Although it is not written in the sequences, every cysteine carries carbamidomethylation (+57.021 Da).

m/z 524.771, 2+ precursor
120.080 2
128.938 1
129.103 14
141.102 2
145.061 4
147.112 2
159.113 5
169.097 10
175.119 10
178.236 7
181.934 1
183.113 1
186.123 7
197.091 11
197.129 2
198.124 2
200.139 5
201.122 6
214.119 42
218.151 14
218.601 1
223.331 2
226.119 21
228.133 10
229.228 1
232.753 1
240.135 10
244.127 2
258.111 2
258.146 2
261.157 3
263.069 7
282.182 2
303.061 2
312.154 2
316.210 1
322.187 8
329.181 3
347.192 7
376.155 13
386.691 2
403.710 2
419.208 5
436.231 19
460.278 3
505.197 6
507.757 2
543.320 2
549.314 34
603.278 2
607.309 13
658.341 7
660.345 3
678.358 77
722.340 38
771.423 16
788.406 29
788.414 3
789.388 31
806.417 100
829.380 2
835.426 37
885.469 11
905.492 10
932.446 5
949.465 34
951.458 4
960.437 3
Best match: VNIDM(ox)IEKA (99%)
Modified residues: oxidation on M5
Theoretical neutral mass: 1047.5270 Da
Share of listed intensity explained: 37%
Protein match: V-type proton ATPase subunit C (LOC113503154, A0A7E5WKY2)
Protein's organism: Trichoplusia ni
Peak identities:
186.123	a2
197.091	b2-NH3
200.139	y2-H2O
201.122	y2-NH3
214.119	b2
218.151	y2
329.181	y3-H2O
347.192	y3
376.155	internal IDM(ox)
460.278	y4
505.197	internal DM(ox)IE
607.309	y5
658.341	y6-CH4SO
722.340	y6
771.423	y7-CH4SO
835.426	y7
885.469	y8-CH4SO
932.446	y8-NH3
949.465	y8

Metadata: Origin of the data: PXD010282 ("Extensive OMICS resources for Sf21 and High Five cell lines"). The study covers Spodoptera frugiperda and Trichoplusia ni. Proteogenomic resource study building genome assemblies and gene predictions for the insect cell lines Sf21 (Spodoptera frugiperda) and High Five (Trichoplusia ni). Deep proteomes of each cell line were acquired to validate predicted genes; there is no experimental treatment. Sample conditions: strain: High Five; material: cells; extract: tryptic peptides, high pH reversed-phase prefractionated; method: MaxQuant Andromeda peak list, HCD FTMS. Digested with trypsin. These are deconvoluted peaks, so an ion of higher charge, the precursor included, can appear at its 1+ m/z.